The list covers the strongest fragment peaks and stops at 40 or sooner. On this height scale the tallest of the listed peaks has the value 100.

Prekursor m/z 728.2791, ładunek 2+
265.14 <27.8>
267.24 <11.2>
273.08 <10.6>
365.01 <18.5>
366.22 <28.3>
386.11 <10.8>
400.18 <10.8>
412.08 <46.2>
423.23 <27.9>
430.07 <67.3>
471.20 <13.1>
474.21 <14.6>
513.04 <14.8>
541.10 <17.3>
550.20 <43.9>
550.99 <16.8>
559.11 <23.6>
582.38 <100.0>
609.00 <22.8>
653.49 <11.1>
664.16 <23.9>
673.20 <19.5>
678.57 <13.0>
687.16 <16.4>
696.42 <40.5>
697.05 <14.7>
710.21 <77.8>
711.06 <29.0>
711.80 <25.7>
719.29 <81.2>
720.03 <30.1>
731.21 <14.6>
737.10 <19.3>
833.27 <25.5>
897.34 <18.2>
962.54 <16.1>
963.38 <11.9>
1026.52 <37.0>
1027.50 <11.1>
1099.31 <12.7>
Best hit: EYHEC[+57.0215]QADM[+15.9949]EK [99%]
Modifications: carbamidomethylation on C5 and oxidation on M9
Mass error: -0.4 ppm
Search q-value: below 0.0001
Precursor neutral mass: 1454.544 Da
Residues the ladder does not order: E1-Y2, A7-D8, M9-K11
Explained peaks: 423.23 is y3+, 609.00 is y5+, 737.10 is y6+, 897.34 is y7+, 1026.52 is y8+, 582.38 is y9++, 430.07 is b3+, 559.11 is b4+, 412.08 is b3-H2O+, 541.10 is b4-H2O+, 265.14 is a2+, 1027.50 is y8+ isotope

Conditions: Sample origin: Bacillus subtilis subsp. subtilis NCIB 3610 = ATCC 6051 = DSM 10. Recorded for this sample: strain: NCIB 3610; material: pellicle biofilm cells; time: 32 h. Protein cleavage by trypsin. Peptides were fragmented with HCD. Low-resolution MS/MS; allow 0.5 m/z on fragment masses.